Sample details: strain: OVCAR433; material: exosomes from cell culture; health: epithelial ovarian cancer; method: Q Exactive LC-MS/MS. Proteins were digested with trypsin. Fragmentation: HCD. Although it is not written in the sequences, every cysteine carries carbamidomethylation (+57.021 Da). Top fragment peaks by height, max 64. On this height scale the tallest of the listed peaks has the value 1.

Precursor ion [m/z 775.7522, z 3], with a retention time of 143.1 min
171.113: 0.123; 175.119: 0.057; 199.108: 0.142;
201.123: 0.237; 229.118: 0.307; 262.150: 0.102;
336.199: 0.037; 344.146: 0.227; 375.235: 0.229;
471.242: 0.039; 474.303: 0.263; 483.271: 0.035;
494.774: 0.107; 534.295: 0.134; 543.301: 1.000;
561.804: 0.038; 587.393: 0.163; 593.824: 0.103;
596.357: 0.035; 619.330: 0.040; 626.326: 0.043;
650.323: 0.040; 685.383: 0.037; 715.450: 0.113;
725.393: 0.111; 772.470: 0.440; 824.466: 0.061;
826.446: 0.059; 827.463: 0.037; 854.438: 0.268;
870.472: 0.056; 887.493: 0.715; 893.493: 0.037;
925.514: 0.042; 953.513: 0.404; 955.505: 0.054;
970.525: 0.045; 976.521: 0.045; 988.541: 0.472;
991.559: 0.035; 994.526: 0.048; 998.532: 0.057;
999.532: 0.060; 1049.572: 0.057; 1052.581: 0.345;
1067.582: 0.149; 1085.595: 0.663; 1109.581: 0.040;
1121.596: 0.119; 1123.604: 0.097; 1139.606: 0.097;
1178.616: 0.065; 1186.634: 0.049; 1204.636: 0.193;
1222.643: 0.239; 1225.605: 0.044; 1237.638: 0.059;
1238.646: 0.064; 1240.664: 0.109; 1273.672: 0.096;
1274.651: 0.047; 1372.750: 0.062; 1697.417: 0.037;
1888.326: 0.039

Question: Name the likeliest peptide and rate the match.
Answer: VEDLLFHVVSTPTN[Deamidated]GQLVLSR
ID confidence: 99%

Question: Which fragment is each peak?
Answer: 171.113 TP-CO internal, 175.119 y1, 199.108 TP internal, 201.123 a2, 229.118 b2, 262.150 y2, 344.146 b3, 375.235 y3, 471.242 EDLL internal, 474.303 y4, 483.271 FHVV internal, 494.774 y9++, 534.295 y10-H2O++, 543.301 y10++, 587.393 y5, 593.824 y11++, 715.450 y6, 772.470 y7, 826.446 a7, 854.438 b7, 870.472 y8-NH3, 887.493 y8, 925.514 a8, 953.513 b8, 970.525 y9-H2O, 988.541 y9, 991.559 y18++, 1052.581 b9, 1067.582 y10-H2O, 1085.595 y10, 1121.596 b10-H2O, 1139.606 b10, 1186.634 y11, 1222.643 b11-H2O, 1240.664 b11, 1273.672 y12, 1372.750 y13

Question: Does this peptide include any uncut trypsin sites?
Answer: No missed sites.

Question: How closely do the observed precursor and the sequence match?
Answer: We calculate m/z 775.7531, so the error is -1.2 ppm.